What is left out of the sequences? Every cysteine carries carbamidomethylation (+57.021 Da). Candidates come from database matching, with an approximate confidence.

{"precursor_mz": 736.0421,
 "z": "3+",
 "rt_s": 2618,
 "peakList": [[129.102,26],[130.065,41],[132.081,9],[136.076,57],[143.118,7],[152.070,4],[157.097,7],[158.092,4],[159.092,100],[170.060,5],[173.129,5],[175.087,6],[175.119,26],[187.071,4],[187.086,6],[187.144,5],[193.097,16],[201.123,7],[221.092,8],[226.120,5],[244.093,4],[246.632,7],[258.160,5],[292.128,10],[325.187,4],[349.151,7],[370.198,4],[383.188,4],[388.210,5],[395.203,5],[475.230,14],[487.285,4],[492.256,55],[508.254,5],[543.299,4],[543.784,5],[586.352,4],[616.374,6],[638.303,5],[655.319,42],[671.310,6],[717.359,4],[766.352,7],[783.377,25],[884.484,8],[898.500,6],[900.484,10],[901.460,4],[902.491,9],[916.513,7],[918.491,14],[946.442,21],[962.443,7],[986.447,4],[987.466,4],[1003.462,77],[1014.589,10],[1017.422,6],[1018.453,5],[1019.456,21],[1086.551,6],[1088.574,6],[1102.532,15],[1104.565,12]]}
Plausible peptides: unknown
Neutral mass: 2205.104 Da

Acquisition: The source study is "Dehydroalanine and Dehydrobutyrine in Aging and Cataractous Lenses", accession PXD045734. Taxon: Homo sapiens. The sample: material: lens fiber cells; extract: urea-insoluble fraction; lens region: outer nucleus. The digest was prepared with trypsin. The instrument was Q Exactive, and the fragmentation method was HCD.